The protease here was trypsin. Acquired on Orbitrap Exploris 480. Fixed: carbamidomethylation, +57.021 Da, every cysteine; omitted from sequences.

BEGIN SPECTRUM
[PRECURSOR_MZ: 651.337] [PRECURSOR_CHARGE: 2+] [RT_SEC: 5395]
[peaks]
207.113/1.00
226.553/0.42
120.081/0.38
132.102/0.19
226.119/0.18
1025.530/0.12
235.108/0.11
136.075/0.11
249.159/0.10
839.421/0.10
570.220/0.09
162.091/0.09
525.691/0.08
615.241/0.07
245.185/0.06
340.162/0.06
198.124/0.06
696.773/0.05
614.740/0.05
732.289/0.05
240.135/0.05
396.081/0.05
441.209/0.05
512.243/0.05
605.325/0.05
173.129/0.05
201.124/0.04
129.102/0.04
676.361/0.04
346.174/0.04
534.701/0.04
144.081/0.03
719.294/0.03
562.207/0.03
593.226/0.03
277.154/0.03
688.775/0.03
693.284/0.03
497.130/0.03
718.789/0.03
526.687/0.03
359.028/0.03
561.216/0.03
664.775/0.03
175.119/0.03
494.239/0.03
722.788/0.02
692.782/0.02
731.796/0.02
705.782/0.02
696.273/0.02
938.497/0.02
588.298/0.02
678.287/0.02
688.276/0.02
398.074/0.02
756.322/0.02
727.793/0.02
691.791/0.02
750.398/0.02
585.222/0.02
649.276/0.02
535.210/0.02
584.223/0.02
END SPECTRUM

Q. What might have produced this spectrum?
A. LYSVYAPWFR, very high

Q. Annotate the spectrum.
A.
ion	m/z
F immonium	120.081
Y immonium	136.075
y(1)	175.119
a(2)	249.159
b(2)	277.154
b(3)-H2O	346.174
y(4)-NH3	588.298
y(4)	605.325
y(5)	676.361
y(6)	839.421
y(7)	938.497
y(8)	1025.530

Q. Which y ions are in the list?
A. y1, y4, y5, y6, y7 and y8.

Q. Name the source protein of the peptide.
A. ATP-dependent zinc metalloprotease FtsH (ftsH, A0ABX5QPS6), residues 72 to 81.

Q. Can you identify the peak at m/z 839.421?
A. m/z 839.421 corresponds to y(6), i.e. the last 6 residues (YAPWFR), charge 1+.